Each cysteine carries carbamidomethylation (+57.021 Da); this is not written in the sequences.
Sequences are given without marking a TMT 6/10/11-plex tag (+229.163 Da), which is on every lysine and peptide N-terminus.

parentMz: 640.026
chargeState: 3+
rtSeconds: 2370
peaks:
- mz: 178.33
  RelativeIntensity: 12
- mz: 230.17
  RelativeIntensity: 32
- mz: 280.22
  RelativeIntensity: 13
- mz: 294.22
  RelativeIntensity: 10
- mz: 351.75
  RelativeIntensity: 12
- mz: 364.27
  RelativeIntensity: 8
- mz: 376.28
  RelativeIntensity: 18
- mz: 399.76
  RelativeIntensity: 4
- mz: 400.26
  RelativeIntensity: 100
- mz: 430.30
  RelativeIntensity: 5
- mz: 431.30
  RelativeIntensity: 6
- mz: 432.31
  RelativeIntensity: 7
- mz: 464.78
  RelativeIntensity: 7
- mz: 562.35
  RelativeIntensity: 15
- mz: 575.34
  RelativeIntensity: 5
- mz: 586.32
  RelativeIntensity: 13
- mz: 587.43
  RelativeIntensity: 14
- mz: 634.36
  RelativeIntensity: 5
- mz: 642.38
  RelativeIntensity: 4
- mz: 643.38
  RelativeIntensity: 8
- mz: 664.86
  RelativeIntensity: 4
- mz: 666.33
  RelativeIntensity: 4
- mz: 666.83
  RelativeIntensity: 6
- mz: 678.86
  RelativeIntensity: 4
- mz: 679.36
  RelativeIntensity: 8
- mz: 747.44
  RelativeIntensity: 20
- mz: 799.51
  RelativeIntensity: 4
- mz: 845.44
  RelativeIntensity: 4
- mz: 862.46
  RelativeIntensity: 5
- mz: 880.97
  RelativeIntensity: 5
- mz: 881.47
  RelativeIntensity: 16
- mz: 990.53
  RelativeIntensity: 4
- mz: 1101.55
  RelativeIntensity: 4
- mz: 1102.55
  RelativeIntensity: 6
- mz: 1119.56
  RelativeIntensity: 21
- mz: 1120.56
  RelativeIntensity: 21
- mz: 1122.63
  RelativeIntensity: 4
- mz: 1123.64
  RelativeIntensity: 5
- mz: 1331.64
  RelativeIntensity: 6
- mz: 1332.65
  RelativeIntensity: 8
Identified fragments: y1 376.28, y2 562.35, y4 747.44, y5 862.46, y7 990.53, y8 1119.56, y10 1331.64, y10(2+) 666.33, b1 587.43, b1(2+) 294.22, b3 799.51, b3(2+) 400.26, b4(2+) 464.78, b7(2+) 586.32, b9(2+) 678.86, y5-NH3 845.44, y8-H2O 1101.55, precursor-NH3(3+) 634.36, whole tag 230.17, y10(2+) iso1 666.83, y8 iso1 1120.56, y10 iso1 1332.65
Match: KPN[Deamidated]EGADGQWK
Conf.: near certain, 99%
Molecular formula: C77[13C]12H139N18[15N]3O25
Calculated monoisotopic mass: 1917.0565 Da
From protein: SERPINE1 mRNA-binding protein 1 (SERBP1, Q8NC51)
Protein positions: 310-320

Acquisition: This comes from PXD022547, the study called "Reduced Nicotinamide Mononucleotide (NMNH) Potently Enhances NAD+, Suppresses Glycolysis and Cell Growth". Species: Homo sapiens. Experimental condition: material: cultured cells. The protease here was trypsin. Setup: Orbitrap Fusion Lumos, HCD.